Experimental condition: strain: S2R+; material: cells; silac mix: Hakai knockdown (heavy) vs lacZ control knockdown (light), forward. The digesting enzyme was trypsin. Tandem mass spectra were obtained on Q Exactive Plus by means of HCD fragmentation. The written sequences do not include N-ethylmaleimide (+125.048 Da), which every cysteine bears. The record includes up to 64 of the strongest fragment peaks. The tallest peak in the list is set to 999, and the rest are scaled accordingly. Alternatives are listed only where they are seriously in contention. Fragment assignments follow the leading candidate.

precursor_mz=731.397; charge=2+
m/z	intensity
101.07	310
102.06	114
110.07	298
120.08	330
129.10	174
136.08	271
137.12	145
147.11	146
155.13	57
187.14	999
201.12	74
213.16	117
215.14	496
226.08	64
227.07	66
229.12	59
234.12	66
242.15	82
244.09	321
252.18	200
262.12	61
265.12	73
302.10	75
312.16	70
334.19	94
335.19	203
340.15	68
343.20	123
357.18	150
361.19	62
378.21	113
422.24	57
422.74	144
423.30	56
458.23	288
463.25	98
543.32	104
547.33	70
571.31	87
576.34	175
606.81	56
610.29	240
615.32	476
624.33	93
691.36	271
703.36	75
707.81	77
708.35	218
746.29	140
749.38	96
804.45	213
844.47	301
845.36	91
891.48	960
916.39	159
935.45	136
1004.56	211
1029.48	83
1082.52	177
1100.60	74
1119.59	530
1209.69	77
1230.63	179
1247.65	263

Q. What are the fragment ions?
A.
  147.11 y1 +K
  335.19 y3 +ST
  463.25 y4 +Q
  576.34 y5 +L
  691.36 y6 +D
  804.45 y7 +L
  891.48 y8 +S
  1004.56 y9 +I
  1119.59 y10 +D
  1247.65 y11 +Q
  624.33 y11++
  215.14 b2 +TL
  343.20 b3 +Q
  458.23 b4 +D
  571.31 b5 +I
  129.10 y1-H2O
  1230.63 y11-NH3
  615.32 y11-H2O++
  187.14 a2
  543.32 a5
  201.12 int(IS)
  229.12 int(DI)
  242.15 int(LQ)
  244.09 int(QD)
  357.18 int(LQD)
  101.07 Q immonium

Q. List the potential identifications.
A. TLQDISLDLQSTK
Match probability: 0.99